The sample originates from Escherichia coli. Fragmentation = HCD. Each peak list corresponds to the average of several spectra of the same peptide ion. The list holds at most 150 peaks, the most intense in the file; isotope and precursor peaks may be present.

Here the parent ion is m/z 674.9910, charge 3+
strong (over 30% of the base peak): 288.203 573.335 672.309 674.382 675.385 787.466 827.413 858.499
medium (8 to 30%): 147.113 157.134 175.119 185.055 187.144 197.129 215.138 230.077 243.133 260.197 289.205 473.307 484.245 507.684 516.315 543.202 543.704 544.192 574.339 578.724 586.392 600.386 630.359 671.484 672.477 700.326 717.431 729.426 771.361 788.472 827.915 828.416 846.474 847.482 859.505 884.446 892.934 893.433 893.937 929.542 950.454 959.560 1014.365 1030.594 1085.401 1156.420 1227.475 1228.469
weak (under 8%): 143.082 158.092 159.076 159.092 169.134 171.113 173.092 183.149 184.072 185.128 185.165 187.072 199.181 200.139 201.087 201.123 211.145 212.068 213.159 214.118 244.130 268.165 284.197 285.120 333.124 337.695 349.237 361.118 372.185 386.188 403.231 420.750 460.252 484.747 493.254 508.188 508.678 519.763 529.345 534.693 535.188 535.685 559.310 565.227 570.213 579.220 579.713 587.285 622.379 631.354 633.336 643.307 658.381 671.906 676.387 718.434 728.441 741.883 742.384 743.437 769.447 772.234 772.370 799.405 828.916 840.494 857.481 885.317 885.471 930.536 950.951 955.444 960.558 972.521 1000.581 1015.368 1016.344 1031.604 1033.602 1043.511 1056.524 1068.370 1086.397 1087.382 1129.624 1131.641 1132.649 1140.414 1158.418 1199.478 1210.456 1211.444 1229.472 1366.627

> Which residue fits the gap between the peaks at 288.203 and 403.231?
It works out to 115.028, which fits aspartate (D) (residue mass 115.027).

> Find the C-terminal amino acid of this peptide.
Arginine, R.

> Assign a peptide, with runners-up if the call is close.
NNM[+15.9949]GNSM[+15.9949]LEAAALTGLDLR (prob. 0.99)

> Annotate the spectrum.
y1 +R 175.12, y2 +L 288.20, y3 +D 403.23, y4 +L 516.32, y5 +G 573.34, y6++ +T 337.70, y7 +L 787.47, y8 +A 858.50, y9 +A 929.54, y10 +A 1000.58, y11 +E 1129.62, y1-NH3 158.09, y7-H2O 769.45, y8-H2O 840.49, y8-H2O++ 420.75, b2-NH3 212.07, int(AAA) 214.12, y2 M+1 289.21, y5 M+1 574.34, y7 M+1 788.47, y8 M+1 859.51, y9 M+1 930.54